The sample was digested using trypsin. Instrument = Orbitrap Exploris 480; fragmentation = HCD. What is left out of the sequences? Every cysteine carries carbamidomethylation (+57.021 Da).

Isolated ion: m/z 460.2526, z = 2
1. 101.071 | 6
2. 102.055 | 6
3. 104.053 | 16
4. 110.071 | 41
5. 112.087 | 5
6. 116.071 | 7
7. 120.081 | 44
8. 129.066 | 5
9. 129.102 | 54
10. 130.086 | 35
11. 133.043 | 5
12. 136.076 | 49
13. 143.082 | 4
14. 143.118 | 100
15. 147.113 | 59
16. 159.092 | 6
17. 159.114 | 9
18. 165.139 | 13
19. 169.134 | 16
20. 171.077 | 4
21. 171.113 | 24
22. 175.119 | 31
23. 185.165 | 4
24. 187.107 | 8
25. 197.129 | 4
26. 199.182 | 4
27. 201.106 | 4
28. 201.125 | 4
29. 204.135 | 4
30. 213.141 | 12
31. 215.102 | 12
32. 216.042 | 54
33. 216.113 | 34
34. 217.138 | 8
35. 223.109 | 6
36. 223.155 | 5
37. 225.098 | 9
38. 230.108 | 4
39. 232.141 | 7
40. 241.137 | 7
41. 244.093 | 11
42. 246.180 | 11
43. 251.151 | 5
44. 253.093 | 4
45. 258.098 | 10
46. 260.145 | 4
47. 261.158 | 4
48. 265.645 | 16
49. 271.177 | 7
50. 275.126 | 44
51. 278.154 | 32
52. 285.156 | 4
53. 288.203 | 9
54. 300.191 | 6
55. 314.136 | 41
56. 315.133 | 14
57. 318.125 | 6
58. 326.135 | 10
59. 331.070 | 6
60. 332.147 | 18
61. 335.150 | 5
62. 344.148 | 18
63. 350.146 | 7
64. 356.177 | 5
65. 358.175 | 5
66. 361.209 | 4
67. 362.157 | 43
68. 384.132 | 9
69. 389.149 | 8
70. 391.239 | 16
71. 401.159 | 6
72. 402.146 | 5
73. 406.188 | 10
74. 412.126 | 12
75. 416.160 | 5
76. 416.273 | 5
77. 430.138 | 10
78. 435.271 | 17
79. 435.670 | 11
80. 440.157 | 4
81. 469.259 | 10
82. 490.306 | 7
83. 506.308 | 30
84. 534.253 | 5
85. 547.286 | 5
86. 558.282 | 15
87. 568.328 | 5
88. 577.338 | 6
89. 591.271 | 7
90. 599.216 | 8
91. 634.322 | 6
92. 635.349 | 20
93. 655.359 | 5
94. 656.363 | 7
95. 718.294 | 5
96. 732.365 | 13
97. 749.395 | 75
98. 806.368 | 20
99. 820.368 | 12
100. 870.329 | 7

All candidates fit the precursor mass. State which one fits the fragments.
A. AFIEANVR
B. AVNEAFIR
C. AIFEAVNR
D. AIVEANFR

AVNEAFIR, listed as B. Counting the matched b and y ions gives 1 for A, 8 for B, 1 for C and 1 for D.

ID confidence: 99%
Assignments:
| m/z | ion |
|---|---|
| 143.12 | a2 |
| 749.40 | y6 |
| 120.08 | Imm-F |
| 175.12 | y1 |
| 506.31 | y4 |
| 171.11 | b2 |
| 635.35 | y5 |
| 435.27 | y3 |
| 315.13 | int(NEA) |
| 732.37 | y6-NH3 |
| 288.20 | y2 |
| 271.18 | y2-NH3 |
| 102.06 | Imm-E |
| 112.09 | Imm-R-NH3 |
| 285.16 | b3 |